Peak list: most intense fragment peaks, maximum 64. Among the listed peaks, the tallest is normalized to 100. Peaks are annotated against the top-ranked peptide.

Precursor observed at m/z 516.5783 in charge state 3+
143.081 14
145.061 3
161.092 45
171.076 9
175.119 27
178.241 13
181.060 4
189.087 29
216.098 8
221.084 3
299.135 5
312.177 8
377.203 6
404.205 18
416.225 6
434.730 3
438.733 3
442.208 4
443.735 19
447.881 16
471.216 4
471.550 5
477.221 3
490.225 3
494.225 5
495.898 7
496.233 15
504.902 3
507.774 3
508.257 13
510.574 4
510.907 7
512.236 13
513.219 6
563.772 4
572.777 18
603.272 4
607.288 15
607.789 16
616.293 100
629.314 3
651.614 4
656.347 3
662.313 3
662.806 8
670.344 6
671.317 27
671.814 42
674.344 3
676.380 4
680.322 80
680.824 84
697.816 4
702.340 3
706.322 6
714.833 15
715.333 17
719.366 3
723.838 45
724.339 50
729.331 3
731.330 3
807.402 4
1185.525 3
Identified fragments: 175.119 y1 +R, 312.177 y2 +H, 629.314 y4 +VW[+31.9898], 443.735 y6++ +TR, 508.257 y7++ +E, 572.777 y8++ +E, 616.293 y9++ +S, 680.322 y10++ +Q, 723.838 y11++ +S, 189.087 b2 +TS, 512.236 y3-H2O, 513.219 y3-NH3, 434.730 y6-H2O++, 563.772 y8-H2O++, 607.288 y9-H2O++, 671.317 y10-H2O++, 671.814 y10-NH3++, 714.833 y11-H2O++, 171.076 b2-H2O, 299.135 b3-H2O, 161.092 a2, 510.574 precursor-H2O+++, 510.907 precursor-NH3+++, 216.098 SQ internal, 607.789 y9-H2O++ isotope, 680.824 y10++ isotope, 715.333 y11-H2O++ isotope, 724.339 y11++ isotope
Candidate: TSQSEETRVW[+31.9898]HR
How sure: 90%
Alternatives: nothing close
Mods: dioxidation on W10 | Chemical formula: C63H98N22O24 | Backbone bonds with an ion: 9 of 11 | Observed mass: 1546.713 Da

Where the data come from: Sample source (organism): Homo sapiens. The study asks whether post-translational modifications of soluble and aggregated tau distinguish Alzheimer's disease, 4R-tauopathies and 3R-tauopathies. Post mortem cortex from Alzheimer's disease, corticobasal degeneration, Pick's disease, frontotemporal lobar degeneration and non-demented control donors was split into sarkosyl-soluble and sarkosyl-insoluble fractions. These were analysed by untargeted and targeted LC-MS/MS. Recorded for this sample: material: post mortem brain cortex. Enzyme: trypsin. Instrument = Orbitrap Fusion Lumos; fragmentation = HCD.